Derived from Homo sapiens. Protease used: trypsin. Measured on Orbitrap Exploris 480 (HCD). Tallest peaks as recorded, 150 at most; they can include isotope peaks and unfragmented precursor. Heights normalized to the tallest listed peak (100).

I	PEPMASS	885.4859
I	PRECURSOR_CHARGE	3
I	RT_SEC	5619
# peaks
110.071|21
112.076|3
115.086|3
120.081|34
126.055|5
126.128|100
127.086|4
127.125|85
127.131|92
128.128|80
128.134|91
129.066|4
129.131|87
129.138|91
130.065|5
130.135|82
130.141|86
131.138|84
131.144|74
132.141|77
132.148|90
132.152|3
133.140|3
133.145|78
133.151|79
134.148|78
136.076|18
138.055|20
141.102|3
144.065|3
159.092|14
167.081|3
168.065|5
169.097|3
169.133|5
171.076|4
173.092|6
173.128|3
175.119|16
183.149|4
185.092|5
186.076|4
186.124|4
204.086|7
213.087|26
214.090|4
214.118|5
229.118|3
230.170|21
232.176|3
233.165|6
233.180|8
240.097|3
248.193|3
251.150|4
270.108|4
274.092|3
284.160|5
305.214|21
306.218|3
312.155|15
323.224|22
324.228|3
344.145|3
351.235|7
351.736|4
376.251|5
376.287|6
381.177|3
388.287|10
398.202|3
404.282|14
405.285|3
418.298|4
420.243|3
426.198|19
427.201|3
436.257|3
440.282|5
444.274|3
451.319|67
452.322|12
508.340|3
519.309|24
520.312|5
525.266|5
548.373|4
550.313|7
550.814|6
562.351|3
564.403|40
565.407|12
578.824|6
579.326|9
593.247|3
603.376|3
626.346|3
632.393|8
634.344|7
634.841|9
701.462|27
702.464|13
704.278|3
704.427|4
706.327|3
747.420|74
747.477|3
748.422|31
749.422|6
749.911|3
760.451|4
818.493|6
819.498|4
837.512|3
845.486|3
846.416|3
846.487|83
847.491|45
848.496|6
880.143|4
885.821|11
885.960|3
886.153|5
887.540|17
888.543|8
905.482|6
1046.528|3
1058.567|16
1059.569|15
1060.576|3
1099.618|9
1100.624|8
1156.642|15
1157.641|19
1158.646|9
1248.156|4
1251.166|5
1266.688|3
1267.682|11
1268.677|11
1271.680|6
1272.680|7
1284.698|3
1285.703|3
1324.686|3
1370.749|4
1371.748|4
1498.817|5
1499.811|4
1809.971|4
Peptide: (+304.21)-VDIDVPDVNVQGPDWHLK(+304.21)
Conf.: 99%
Mods: a TMTpro tag on the N-terminus and a TMTpro tag on K18
Formula: C108[13C]14H190N26[15N]4O35
Calculated mass: 2653.4361 Da
Precursor error: -0.1 ppm
Intensity explained: 86%
Protein's organism: Homo sapiens
Observed mass: 2653.436 Da
Fragment annotation:
tag reporter 126.128
tag reporter 127.131
tag reporter 128.134
tag reporter 129.138
tag reporter 132.148
tag reporter 129.131
tag reporter 130.141
tag reporter 127.125
tag reporter 131.138
b5 846.487
tag reporter 130.135
tag reporter 128.128
tag reporter 133.151
tag reporter 133.145
tag reporter 134.148
tag reporter 132.141
tag reporter 131.144
b4 747.420
y1 451.319
b5 isotope 847.491
y2 564.403
b4 isotope 748.422
y3 701.462
internal-PD 213.087
b2 519.309
tag ion 305.214
H immonium 110.071
internal-PDVN 426.198
b8 1157.641
y4 887.540
b7 1058.567
internal-DVP 312.155
y7 1156.642
b7 isotope 1059.569
b1 404.282
W immonium 159.092
y3 isotope 702.464
y1 isotope 452.322
y2 isotope 565.407
y8-NH3 1267.682
y8-NH3 isotope 1268.677
b8 isotope 1158.646
y8-NH3 2+ isotope 634.841
y6 1099.618
y4 isotope 888.543
y6 isotope 1100.624
b3 632.393
y3 2+ 351.235
b9 isotope 1272.680
y8-NH3 2+ 634.344
y6 2+ 550.313
b9 1271.680
a5 818.493
y7 2+ 578.824
b4 2nd isotope 749.422
b5 2nd isotope 848.496
a1 376.287
y6 2+ isotope 550.814
internal-VN 214.118
internal-PD-CO 185.092
internal-PDVNV 525.266
b2 isotope 520.312
b11 1498.817
b11 isotope 1499.811
internal-VN-CO 186.124
internal-GPD 270.108
b10 1370.749
b10 isotope 1371.748
a5 isotope 819.498
internal-HL 251.150
internal-PD isotope 214.090
y3 2+ isotope 351.736
y4 2+ 444.274
y8 isotope 1285.703
tag reporter 132.152
internal-DI 229.118
internal-DID 344.145
b1 isotope 405.285
tag reporter 133.140
internal-PDVN isotope 427.201
y8-H2O 1266.688
b7 2nd isotope 1060.576
tag ion isotope 306.218
y8 1284.698